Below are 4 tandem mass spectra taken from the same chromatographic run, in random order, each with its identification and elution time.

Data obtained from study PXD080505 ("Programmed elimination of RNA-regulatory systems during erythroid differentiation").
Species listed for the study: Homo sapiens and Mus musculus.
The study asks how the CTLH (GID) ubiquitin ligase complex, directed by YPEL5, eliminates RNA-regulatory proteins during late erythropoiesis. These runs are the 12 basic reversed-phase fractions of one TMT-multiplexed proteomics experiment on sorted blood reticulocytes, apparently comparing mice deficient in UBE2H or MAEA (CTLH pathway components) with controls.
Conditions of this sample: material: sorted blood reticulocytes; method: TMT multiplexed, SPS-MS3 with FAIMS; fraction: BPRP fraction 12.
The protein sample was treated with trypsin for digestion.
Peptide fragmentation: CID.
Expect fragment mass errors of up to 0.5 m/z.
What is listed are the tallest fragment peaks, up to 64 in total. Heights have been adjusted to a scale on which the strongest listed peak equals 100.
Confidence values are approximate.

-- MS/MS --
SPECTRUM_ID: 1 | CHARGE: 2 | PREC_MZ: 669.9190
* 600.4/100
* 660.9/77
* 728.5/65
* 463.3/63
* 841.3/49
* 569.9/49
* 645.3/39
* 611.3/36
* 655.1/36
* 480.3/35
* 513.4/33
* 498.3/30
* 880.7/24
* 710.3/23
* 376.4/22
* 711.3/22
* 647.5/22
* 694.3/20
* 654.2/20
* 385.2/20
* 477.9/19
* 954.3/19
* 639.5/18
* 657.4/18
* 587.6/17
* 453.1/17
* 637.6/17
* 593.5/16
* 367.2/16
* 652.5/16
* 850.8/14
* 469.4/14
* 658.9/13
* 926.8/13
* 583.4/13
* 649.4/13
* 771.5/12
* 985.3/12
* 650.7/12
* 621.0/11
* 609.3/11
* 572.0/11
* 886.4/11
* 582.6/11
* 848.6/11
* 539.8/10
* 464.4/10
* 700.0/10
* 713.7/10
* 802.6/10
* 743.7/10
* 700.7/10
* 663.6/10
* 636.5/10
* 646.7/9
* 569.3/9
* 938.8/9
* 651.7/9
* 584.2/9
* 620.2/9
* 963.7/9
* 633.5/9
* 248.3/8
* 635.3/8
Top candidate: TVLALIQHSK[TMT6plex] 0.99
What each peak is: y3 at 600.4 | precursor-18^2 at 660.9 | y4 at 728.5 | y2 at 463.3 | y5 at 841.3 | y8^2 at 569.9 | b6 at 611.3 | b5-18 at 480.3 | y7^2 at 513.4 | b5 at 498.3 | y1 at 376.4 | b4 at 385.2 | y6^2 at 477.9 | b6-18 at 593.5 | b4-18 at 367.2 | y3-17 or a6 at 583.4 | y2 iso1 at 464.4 | b9 at 963.7
tR = 41.3 min

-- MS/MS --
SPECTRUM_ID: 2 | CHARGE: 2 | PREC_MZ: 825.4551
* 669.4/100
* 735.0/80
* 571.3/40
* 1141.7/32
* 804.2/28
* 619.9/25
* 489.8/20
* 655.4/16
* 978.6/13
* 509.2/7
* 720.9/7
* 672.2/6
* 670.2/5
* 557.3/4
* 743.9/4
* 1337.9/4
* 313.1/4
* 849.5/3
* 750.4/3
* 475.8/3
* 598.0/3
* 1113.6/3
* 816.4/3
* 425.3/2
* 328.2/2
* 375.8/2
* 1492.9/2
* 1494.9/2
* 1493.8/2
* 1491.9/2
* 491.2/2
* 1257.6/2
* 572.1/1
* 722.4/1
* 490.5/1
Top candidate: [TMT6plex]-YK[TMT6plex]VEYPVMY 0.99
What each peak is: b7^2 at 669.4 | b8^2 at 735.0 | b5^2 at 571.3 | b5 at 1141.7 | b6^2 at 619.9 | b4^2 at 489.8 | b4 at 978.6 | y4 at 509.2 | y5 at 672.2 | b7 at 1337.9 | y2 at 313.1 | b3 at 849.5 | b2 at 750.4 | a5 at 1113.6 | precursor-18^2 at 816.4 | y4-18 at 491.2
tR = 57.9 min

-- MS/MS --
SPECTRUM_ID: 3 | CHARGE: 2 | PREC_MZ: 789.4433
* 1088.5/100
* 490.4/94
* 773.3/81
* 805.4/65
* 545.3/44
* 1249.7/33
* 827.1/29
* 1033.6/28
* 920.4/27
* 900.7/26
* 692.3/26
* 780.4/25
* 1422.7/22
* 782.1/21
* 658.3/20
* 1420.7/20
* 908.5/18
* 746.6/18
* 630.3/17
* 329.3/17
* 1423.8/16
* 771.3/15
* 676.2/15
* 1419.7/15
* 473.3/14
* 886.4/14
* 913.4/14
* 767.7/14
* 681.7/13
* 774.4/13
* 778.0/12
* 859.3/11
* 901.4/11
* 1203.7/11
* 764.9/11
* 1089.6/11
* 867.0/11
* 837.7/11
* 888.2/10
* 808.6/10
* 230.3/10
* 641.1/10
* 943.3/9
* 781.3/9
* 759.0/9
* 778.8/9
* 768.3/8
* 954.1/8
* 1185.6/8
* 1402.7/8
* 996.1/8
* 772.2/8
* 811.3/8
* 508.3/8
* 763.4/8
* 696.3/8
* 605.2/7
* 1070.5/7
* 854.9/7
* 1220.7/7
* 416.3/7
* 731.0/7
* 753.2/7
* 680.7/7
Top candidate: [TMT6plex]-VSELDLSDNK[TMT6plex] 0.99
What each peak is: b8 at 1088.5 | y2 at 490.4 | b5 at 773.3 | y5 at 805.4 | b3 at 545.3 | y9 at 1249.7 | y7 at 1033.6 | y6 at 920.4 | y4 at 692.3 | precursor-18^2 at 780.4 | b4 at 658.3 | a4 at 630.3 | b1 at 329.3 | y2-17 at 473.3 | b6 at 886.4 | b5 iso1 at 774.4 | b8 iso1 at 1089.6 | b9-17 at 1185.6 | y7-18^2 at 508.3 | y3 at 605.2 | b8-18 at 1070.5 | b2 at 416.3
tR = 42.8 min

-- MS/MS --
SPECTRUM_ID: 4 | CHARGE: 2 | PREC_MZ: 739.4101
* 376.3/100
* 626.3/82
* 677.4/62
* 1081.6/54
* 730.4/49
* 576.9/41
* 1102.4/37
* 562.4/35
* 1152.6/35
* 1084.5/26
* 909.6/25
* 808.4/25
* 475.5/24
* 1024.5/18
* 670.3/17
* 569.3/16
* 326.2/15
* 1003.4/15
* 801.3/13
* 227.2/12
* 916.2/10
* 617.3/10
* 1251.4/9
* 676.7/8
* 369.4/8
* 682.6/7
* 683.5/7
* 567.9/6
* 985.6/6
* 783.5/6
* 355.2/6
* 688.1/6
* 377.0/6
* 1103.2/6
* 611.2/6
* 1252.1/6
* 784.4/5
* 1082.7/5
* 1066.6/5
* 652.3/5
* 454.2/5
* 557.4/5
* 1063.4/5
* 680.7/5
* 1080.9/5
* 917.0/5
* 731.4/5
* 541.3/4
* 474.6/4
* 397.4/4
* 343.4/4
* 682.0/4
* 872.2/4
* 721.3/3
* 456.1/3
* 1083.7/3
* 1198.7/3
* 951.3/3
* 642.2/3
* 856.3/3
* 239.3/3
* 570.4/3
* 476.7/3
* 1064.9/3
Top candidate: ILVAGDTMDSVK[TMT6plex] 0.99
What each peak is: y1 at 376.3 | y10^2 at 626.3 | y4 at 677.4 | y8 at 1081.6 | precursor-18^2 at 730.4 | y9^2 at 576.9 | b11 at 1102.4 | y3 at 562.4 | y9 at 1152.6 | b11-18 at 1084.5 | y6 at 909.6 | y5 at 808.4 | y2 at 475.5 | y7 at 1024.5 | b7 at 670.3 | b6 at 569.3 | b3 at 326.2 | b10 at 1003.4 | b8 at 801.3 | b2 at 227.2 | b9 at 916.2 | y10-18^2 at 617.3 | y10 at 1251.4 | b10-18 at 985.6 | b8-18 at 783.5 | b11 iso1 at 1103.2 | y8 iso1 at 1082.7 | b7-18 at 652.3 | b5 at 454.2 | b9 iso1 at 917.0 | b4 at 397.4 | b6 iso1 at 570.4
tR = 39.8 min